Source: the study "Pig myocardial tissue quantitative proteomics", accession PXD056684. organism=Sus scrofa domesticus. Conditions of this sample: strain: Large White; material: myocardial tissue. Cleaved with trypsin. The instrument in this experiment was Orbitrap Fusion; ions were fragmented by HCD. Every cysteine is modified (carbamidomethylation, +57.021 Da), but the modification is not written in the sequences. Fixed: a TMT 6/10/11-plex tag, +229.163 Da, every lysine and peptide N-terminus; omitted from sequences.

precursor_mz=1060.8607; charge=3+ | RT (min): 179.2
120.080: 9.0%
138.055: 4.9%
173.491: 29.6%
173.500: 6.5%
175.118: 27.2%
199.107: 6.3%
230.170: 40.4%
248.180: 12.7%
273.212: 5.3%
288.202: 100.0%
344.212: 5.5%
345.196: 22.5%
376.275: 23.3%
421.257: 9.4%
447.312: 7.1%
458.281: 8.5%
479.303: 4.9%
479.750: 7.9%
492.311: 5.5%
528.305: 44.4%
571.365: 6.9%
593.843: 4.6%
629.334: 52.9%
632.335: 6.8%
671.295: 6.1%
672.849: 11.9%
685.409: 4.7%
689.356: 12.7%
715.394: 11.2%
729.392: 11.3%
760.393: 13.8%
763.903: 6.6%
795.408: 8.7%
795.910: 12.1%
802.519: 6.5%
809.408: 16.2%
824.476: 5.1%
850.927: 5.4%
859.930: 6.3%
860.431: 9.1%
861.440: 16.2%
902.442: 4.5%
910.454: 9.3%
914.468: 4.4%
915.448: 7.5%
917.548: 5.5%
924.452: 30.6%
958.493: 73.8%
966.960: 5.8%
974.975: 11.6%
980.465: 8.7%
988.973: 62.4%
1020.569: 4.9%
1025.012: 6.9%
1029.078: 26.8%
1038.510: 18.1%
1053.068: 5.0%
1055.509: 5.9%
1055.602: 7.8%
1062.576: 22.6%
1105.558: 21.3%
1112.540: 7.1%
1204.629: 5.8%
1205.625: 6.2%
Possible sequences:
* DLLNRVDSDSLCTEEVFPTAGAGTDLR (prob. 99%)
PTMs: only the fixed ones
Chemical formula: C131[13C]4H219N36[15N]O49S
Bond coverage: 21 of 26
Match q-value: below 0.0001
Precursor neutral mass: 3179.560 Da
Residues whose order the peaks leave open: V6-D7, S8-D9, A22-D25
Peak identities: 120.080 (imm. F), 175.118 (y_1), 199.107 (internal PT), 230.170 (whole tag), 288.202 (y_2), 345.196 (b_1), 421.257 (b_5 2+), 458.281 (b_2), 479.750 (y_10 2+), 528.305 (b_7 2+), 571.365 (b_3), 629.334 (b_9 2+), 632.335 (y_6), 672.849 (b_10 2+), 685.409 (b_4), 689.356 (y_7), 729.392 (b_11 2+), 760.393 (y_8), 809.408 (b_12 2+), 824.476 (b_5-NH3), 850.927 (b_13-H2O 2+), 859.930 (b_13 2+), 860.431 (b_13 2+ M+1), 861.440 (y_9), 915.448 (b_14-H2O 2+), 924.452 (b_14 2+), 958.493 (y_10), 980.465 (b_15-NH3 2+), 988.973 (b_15 2+), 1038.510 (b_16 2+), 1055.602 (b_7), 1105.558 (y_11), 1204.629 (y_12), 1205.625 (y_12 M+1)